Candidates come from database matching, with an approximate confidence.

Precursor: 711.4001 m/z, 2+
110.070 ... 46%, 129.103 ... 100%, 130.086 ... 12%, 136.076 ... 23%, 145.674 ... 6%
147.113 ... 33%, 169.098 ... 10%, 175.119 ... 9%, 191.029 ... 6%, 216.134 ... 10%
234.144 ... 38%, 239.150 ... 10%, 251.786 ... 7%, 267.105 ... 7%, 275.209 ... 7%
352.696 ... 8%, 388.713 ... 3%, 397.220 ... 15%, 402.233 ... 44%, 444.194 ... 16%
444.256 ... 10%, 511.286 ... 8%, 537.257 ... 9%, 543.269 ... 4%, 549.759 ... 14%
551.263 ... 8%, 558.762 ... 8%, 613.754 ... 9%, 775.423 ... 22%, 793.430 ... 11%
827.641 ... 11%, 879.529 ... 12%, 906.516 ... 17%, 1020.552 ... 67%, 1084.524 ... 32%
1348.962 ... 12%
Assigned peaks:
| m/z | ion |
|---|---|
| 129.10 | y1-H2O |
| 1020.55 | b9 |
| 110.07 | Imm-H |
| 402.23 | y4 |
| 234.14 | y2 |
| 147.11 | y1 |
| 775.42 | b7-H2O |
| 906.52 | b8 |
| 397.22 | b7(2+) |
| 130.09 | y1-NH3 |
| 793.43 | b7 |
| 169.10 | int(PA) |
| 216.13 | y2-H2O |
| 239.15 | b2-NH3 |
| 352.70 | b6-H2O(2+) |
Suggested sequence: VRHEVTAINPASK (90%)
Modified residues: none | Molecular formula: C61H104N20O19 | Calculated mass: 1420.7787 Da | Precursor error: +4.9 ppm | Bonds covered: 5 of 12 | Protein: Rhodanese domain-containing protein (HMPREF9195_01707, A0AA87NT87) | Neutral mass: 1420.786 Da | Order not fixed by the main ion series: V1-A7, P10-A11

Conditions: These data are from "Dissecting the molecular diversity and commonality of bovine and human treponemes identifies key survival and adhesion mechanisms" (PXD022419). Conditions of this sample: material: cell pellet. The peptides come from proteins digested with trypsin. The mass spectrometer used for acquisition was Q Exactive.